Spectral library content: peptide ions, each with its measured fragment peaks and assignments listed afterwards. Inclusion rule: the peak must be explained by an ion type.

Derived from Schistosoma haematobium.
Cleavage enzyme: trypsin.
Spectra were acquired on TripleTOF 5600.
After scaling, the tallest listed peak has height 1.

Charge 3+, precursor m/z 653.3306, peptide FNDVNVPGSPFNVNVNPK
{120.08, 0.43} imm(F),{129.10, 0.12} y1-H2O+,{242.12, 0.24} internal PGS,{244.17, 0.41} y2+,{262.12, 0.24} b2+,{329.15, 0.18} internal NDV,{341.18, 0.11} y3-NH3+,{358.21, 0.15} y3+,
{359.17, 0.16} internal PFN,{377.15, 0.38} b3+,{476.22, 0.11} b4+,{571.32, 0.28} y5+,{573.23, 0.13} b5-NH3+,{590.26, 0.23} b5+,{670.39, 0.17} y6+,{672.30, 0.19} b6-NH3+,
{689.32, 0.50} b6+,{784.43, 0.45} y7+,{930.43, 0.11} b9+,{931.50, 0.16} y8+,{1028.55, 0.31} y9+,{1097.57, 0.17} y10-H2O+,{1269.66, 1.00} y12+
Chance of being right: 99%

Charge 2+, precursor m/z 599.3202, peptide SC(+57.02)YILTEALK
{136.08, 0.45} imm(Y),{220.08, 0.16} a2+,{248.07, 0.70} b2+,{260.20, 0.09} y2+,{302.14, 0.31} internal TEA,{331.24, 0.16} y3+,{390.24, 0.07} internal YIL,{411.14, 0.32} b3+,
{460.28, 0.12} y4+,{524.22, 0.08} b4+,{561.33, 0.31} y5+,{674.41, 0.68} y6+,{787.49, 0.64} y7+,{950.55, 1.00} y8+,{1197.62, 0.09} prec+
Chance of being right: 90%